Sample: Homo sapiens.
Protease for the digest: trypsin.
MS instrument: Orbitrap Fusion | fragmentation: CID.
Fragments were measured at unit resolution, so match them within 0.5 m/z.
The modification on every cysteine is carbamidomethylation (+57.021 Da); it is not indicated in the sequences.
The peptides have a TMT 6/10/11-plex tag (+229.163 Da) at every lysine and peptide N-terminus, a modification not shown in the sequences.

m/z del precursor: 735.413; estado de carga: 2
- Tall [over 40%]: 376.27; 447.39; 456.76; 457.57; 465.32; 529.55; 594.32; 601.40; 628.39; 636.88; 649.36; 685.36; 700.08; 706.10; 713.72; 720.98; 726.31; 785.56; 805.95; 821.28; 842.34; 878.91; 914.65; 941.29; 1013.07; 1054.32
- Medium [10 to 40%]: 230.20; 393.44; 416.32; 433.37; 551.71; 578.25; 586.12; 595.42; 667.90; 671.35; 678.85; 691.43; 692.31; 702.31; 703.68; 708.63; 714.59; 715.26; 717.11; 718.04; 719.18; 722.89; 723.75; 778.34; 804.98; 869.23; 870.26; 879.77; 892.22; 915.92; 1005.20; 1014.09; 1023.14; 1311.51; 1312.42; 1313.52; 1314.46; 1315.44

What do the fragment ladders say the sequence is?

A neutral mass of 1468.811 Da follows from the precursor at m/z 735.413 with charge 2+.

y ions in order from the C-terminus, measured from water plus a proton (19.018):
y1 376.27: +357.25 = K(+229.16)
y2 447.39: +71.12 = A
y3 578.25: +130.86 = M
y4 649.36: +71.11 = A
y5 778.34: +128.98 = E
y6 941.29: +162.95 = Y
y7 1054.32: +113.03 = L/I
From the last y ion to the whole peptide (MH+): 415.50 = W with the terminal +229.16

b series, reading in from the N-terminus, initial value a proton (1.007):
b1 416.32: +415.31 = W with the terminal +229.16
b2 529.55: +113.23 = L/I
b3 692.31: +162.76 = Y
b4 821.28: +128.97 = E
b5 892.22: +70.94 = A
From the final b ion to the whole peptide (MH+ minus water): 559.59 = an open gap

Peptide matched to the spectrum: WLYEAMAK, computed mass 1468.815 Da. These steps cannot tell L from I.

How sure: 99%
Fragment assignments: y6 at 941.29, y2 at 447.39, y1 at 376.27, prec-H2O++ at 726.31, y4 at 649.36, y7 at 1054.32, b2 at 529.55, b4 at 821.28, b1 at 416.32, y5 at 778.34, b3 at 692.31, y3 at 578.25, b5 at 892.22